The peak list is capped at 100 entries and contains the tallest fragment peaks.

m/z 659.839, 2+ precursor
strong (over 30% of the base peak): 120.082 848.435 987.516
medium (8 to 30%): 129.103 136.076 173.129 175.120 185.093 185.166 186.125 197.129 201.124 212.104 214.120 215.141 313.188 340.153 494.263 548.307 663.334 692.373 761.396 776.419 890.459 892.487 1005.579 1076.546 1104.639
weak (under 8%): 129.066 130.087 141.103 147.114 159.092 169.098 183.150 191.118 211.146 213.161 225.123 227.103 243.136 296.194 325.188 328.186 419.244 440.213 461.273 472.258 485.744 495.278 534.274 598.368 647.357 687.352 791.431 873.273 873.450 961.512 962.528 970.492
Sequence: EIDISNIDMLR
Conf.: 99%
Modifications: none
Calculated mass: 1317.6599 Da
Intensity explained: 19%
Backbone bonds with an ion: 8 of 10
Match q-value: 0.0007
Order not fixed by the main ion series: E1-I2, M9-L10
Fragment ions:
y1 175.120
a2 215.141
b2-H2O 225.123
b2 243.136
b3-H2O 340.153
y3 419.244
y8-H2O^2+ 472.258
y4 534.274
y5 647.357
y6 761.396
y7 848.435
y8 961.512
y9 1076.546

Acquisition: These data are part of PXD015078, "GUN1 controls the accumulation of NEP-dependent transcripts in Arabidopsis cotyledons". Organism of origin: Arabidopsis thaliana. Experimental condition: strain: Col-0; genotype: wild type; material: seedlings (cotyledons); treatment: none (no lincomycin); time: 6 days after sowing; extract: soluble protein fraction. Proteins were proteolysed with trypsin. Instrument for these spectra: Q Exactive.